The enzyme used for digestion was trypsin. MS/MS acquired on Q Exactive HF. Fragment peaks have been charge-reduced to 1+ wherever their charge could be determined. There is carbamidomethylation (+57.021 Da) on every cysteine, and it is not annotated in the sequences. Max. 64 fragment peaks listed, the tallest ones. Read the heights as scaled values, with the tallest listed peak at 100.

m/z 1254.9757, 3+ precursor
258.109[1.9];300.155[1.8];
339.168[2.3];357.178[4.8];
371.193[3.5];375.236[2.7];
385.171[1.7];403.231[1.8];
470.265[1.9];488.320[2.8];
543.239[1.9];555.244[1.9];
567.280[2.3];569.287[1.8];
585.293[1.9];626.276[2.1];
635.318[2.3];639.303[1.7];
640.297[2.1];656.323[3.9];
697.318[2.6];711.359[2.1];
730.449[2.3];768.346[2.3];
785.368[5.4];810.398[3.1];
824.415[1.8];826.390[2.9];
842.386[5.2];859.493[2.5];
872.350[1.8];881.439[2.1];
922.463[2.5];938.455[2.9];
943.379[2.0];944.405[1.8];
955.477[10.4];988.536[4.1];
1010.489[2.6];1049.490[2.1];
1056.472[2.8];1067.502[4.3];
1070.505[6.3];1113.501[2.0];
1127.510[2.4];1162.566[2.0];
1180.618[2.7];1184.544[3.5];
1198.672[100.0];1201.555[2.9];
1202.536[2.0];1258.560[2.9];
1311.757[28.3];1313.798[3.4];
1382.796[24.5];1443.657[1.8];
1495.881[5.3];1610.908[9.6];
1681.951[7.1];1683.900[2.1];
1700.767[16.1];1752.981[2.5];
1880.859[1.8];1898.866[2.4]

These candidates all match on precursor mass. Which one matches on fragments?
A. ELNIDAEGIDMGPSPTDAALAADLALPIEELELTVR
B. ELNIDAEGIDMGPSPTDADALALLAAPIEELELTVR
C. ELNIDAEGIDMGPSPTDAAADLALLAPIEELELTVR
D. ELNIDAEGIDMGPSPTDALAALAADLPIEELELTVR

Answer: A, ELNIDAEGIDMGPSPTDAALAADLALPIEELELTVR. Matched b and y ion counts: 22 for A, 16 for B, 18 for C and 19 for D.

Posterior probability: 99%
Fragment annotation: [(258.109, "internal AEG"), (300.155, "internal IDA"), (339.168, "b3-H2O"), (357.178, "b3"), (371.193, "internal AEGI"), (375.236, "y3"), (385.171, "internal PTDA"), (470.265, "b4"), (488.320, "y4"), (567.280, "b5-H2O"), (585.293, "b5"), (639.303, "b6-NH3"), (656.323, "b6"), (711.359, "internal PIEELE"), (730.449, "y6"), (768.346, "b7-NH3"), (785.368, "b7"), (842.386, "b8"), (859.493, "y7"), (938.455, "b9-NH3"), (955.477, "b9"), (988.536, "y8"), (1070.505, "b10"), (1198.672, "y10"), (1201.555, "b11"), (1258.560, "b12"), (1311.757, "y11"), (1382.796, "y12"), (1495.881, "y13"), (1610.908, "y14"), (1681.951, "y15"), (1752.981, "y16")]